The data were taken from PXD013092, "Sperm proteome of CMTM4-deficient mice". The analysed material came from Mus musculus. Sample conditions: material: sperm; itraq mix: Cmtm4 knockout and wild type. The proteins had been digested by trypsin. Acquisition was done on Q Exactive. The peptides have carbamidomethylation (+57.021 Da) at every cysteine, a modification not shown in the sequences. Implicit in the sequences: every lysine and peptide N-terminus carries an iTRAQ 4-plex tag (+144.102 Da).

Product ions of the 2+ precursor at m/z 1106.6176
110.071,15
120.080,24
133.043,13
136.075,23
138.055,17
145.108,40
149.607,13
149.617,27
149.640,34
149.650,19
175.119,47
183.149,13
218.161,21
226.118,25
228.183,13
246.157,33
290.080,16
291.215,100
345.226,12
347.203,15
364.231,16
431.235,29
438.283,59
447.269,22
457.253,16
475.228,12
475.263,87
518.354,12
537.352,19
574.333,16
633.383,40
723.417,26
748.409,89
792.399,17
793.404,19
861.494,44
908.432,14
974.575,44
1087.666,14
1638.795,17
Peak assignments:
291.215	y(1)
438.283	y(2)
537.352	y(3)
723.417	y(5)
246.157	b(1)
518.354	b(2)
633.383	b(3)
748.409	b(4)
861.494	b(5)
974.575	b(6)
1087.666	b(7)
218.161	a(1)
290.080	internal CE
120.080	immonium F
133.043	immonium C(cam)
145.108	tag ion
Best match: TKDDIIICEIGEVFK
Reliability: 99%
PTMs: only the fixed ones
Chemical formula: C91[13C]9H166N21[15N]3O29S
Cleavages seen: 11 of 14
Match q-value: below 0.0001
Protein: Sorting and assembly machinery component 50 homolog (Samm50, Q8BGH2)
Location: 58-72
Protein's organism: Mus musculus
Measured neutral mass: 2211.221 Da